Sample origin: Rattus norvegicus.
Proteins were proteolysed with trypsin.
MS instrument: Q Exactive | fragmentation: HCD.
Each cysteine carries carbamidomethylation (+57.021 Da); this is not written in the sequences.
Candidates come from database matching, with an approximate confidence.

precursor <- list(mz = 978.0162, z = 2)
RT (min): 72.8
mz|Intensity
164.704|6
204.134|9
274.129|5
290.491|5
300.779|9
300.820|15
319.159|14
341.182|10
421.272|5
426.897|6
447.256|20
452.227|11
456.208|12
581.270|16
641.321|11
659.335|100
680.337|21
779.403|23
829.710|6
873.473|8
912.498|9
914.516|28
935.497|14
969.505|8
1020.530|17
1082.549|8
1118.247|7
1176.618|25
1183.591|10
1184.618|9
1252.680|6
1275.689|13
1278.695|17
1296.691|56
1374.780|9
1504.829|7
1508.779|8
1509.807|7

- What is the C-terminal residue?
  Lysine (K)

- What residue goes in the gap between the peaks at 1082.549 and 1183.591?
  A difference of 101.042 is observed; it matches threonine (T), residue mass 101.048.

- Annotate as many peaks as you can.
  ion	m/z
y(2)	204.134
y(3)	319.159
y(4)	447.256
y(6)	659.335
y(8)	873.473
y(9)	1020.530
y(11)	1176.618
y(12)	1275.689
y(13)	1374.780
b(4)	452.227
b(5)	581.270
b(6)	680.337
b(7)	779.403
b(9)	935.497
b(10)	1082.549
b(11)	1183.591
b(12)	1296.691
b(14)	1508.779
y(6)-H2O	641.321
b(12)-H2O	1278.695
prec-NH3++	969.505
internal PDK	341.182
internal PDKD	456.208

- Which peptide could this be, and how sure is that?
  * KEGHEVVGVFTIPDKDGK - very strong, 99%

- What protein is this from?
  Cytosolic 10-formyltetrahydrofolate dehydrogenase (Aldh1l1, P28037), residues 21 to 38 (shared; other genes: 1).

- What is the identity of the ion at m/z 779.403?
  At m/z 779.403: b(7), corresponding to the first 7 residues (KEGHEVV), charge 1+.